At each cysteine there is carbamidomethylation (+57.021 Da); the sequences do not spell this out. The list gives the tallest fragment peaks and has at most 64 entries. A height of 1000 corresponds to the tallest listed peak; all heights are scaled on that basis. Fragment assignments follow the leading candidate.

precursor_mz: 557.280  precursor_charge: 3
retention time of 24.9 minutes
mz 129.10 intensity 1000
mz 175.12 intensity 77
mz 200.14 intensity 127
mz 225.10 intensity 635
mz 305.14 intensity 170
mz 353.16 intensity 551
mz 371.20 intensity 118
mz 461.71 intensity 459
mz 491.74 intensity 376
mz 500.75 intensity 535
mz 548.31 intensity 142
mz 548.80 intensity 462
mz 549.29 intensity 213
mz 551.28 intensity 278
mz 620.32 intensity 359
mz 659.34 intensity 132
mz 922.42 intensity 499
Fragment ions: 371.20: y3 +HSK, 922.42: y8, 461.71: y8++, 659.34: y12++, 225.10: b2 +HS, 353.16: b3 +Q, 620.32: b6 +PVA, 129.10: y1-H2O, 200.14: internal-AK
Sequences that fit:
1. HSQPVAKPAHMDHSK	probable, 90%
Elemental formula: C71H112N24O21S
Monoisotopic mass: 1668.8155 Da
Share of listed intensity explained: 63%
Backbone bonds with an ion: 5 of 14
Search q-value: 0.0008
Protein: Copper resistance protein B (copB-II, Q88C04)
Location: 80-94
Organism: Pseudomonas putida
Precursor neutral mass: 1668.818 Da
Order not fixed by the main ion series: H1-S2, P4-A6, P8-D12, H13-K15

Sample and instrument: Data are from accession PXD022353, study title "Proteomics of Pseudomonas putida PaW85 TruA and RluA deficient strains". The sample was sourced from Pseudomonas putida KT2440. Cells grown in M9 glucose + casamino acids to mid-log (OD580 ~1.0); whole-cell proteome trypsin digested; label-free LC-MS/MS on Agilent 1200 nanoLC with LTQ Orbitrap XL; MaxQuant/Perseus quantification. Recorded for this sample: strain: PaW85 (KT2440 isogenic); material: whole cells; genotype: wild type; medium: M9 glucose + casamino acids; time: mid-log phase. Enzyme: trypsin. Run on LTQ Orbitrap XL.